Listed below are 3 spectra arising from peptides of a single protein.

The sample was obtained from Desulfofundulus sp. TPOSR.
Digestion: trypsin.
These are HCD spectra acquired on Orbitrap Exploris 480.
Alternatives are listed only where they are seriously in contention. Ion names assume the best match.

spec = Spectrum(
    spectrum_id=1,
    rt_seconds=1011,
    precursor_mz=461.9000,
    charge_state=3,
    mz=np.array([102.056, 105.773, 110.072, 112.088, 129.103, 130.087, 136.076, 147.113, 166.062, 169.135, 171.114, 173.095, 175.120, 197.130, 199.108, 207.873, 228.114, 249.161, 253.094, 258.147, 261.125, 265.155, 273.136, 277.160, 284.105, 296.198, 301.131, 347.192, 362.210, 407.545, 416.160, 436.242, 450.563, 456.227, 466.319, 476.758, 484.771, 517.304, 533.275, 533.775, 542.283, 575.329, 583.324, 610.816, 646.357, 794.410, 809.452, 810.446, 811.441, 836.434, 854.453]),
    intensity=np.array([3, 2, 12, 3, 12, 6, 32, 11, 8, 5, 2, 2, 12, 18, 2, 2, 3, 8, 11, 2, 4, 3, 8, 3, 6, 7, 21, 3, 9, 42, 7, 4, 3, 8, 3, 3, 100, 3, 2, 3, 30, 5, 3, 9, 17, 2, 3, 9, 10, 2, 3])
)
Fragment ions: 175.120 = y1; 436.242 = y6^2; 484.771 = y7^2; 542.283 = y8^2; 610.816 = y9^2; 407.545 = y9^3; 301.131 = b2; 416.160 = b3; 854.453 = y6-NH3; 533.275 = y8-H2O^2; 533.775 = y8-NH3^2; 273.136 = a2; 456.227 = precursor-NH3^3; 253.094 = internal HD; 261.125 = internal PY; 110.072 = imm H; 112.088 = imm R-NH3; 136.076 = imm Y
Top candidate: YHDPYYLTRR
Certainty: secure, 99%

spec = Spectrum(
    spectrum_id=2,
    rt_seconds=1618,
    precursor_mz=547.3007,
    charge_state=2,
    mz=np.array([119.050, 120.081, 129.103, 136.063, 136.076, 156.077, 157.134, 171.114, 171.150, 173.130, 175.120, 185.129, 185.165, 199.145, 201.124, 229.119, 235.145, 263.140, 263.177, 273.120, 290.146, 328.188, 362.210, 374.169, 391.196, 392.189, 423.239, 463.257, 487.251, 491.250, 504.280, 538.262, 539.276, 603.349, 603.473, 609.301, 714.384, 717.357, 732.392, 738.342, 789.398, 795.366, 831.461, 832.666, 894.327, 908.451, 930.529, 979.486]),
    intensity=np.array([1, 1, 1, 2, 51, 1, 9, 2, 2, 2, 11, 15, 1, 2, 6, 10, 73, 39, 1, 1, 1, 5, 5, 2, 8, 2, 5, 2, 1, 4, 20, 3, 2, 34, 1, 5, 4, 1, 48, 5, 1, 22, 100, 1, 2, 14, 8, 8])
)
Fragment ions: 175.120 = y1; 290.146 = y2; 391.196 = y3; 504.280 = y4; 603.349 = y5; 732.392 = y6; 831.461 = y7; 930.529 = y8; 263.140 = b2; 362.210 = b3; 491.250 = b4; 273.120 = y2-NH3; 374.169 = y3-NH3; 487.251 = y4-NH3; 714.384 = y6-H2O; 235.145 = a2; 463.257 = a4; 171.150 = internal VV-CO; 199.145 = internal VV; 201.124 = internal VE-CO; 229.119 = internal VE; 328.188 = internal VVE; 136.076 = imm Y
Top candidate: YVVEVLTDR
Certainty: secure, 99%
Likely also present: IALGEADFTR/2 at m/z 546.79, with 185.129 = b2; 423.239 = y3; 538.262 = y4; 609.301 = y5; 738.342 = y6; 795.366 = y7; 908.451 = y8; 979.486 = y9

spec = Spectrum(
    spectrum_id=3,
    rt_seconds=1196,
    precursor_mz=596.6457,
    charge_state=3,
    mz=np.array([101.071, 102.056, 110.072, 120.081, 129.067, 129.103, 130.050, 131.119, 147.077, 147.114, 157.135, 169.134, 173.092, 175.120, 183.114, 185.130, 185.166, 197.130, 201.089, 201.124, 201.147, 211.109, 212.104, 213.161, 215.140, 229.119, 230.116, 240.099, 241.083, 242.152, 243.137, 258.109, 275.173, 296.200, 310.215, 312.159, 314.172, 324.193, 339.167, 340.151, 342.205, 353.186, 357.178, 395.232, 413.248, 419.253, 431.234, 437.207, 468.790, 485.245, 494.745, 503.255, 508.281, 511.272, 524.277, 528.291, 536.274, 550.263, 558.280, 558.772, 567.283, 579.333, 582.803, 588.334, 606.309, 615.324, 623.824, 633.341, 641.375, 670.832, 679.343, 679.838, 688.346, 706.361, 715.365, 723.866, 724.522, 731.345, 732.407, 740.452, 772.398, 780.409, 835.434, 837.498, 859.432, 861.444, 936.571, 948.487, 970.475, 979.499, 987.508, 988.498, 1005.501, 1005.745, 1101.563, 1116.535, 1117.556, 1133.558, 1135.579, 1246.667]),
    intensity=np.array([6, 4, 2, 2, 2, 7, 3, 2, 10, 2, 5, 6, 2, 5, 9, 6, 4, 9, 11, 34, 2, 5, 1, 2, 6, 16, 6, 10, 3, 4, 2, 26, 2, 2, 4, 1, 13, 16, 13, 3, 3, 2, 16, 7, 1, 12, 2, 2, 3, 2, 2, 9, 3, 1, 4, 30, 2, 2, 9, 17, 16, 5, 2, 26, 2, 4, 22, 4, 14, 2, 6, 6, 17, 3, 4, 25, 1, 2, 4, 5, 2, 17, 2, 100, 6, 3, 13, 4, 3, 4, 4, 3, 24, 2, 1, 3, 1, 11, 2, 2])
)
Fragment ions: 147.077 = y1; 275.173 = y2; 633.341 = y5; 732.407 = y6; 861.444 = y7; 948.487 = y8; 1005.501 = y9; 503.255 = y9^2; 1133.558 = y10; 567.283 = y10^2; 623.824 = y11^2; 688.346 = y12^2; 723.866 = y13^2; 780.409 = y14^2; 229.119 = b2; 342.205 = b3; 413.248 = b4; 129.067 = y1-H2O; 130.050 = y1-NH3; 230.116 = y4-H2O^2; 615.324 = y5-H2O; 494.745 = y9-NH3^2; 1116.535 = y10-NH3; 558.280 = y10-H2O^2; 558.772 = y10-NH3^2; 679.343 = y12-H2O^2; 679.838 = y12-NH3^2; 211.109 = b2-H2O; 324.193 = b3-H2O; 395.232 = b4-H2O; 524.277 = b5-H2O; 102.056 = a1; 201.124 = a2; 157.135 = internal LA-CO; 173.092 = internal AE-CO; 185.130 = internal LA; 185.166 = internal VL-CO; 201.089 = internal AE; 213.161 = internal VL; 215.140 = internal EI-CO; 242.152 = internal IQ; 243.137 = internal EI; 314.172 = internal LAE; 101.071 = imm Q
Top candidate: EVLAEIQGSEVRSDKQ
Certainty: secure, 99%

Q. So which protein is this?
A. 4Fe-4S dicluster domain-containing protein (SAMN02745219_00970, A0A1M6DMA9, Desulfofundulus thermosubterraneus).

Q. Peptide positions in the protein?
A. YHDPYYLTRR (111-120), YVVEVLTDR (163-171), EVLAEIQGSEVRSDKQ (326-341).

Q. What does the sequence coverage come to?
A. 35 out of 341 residues (10%).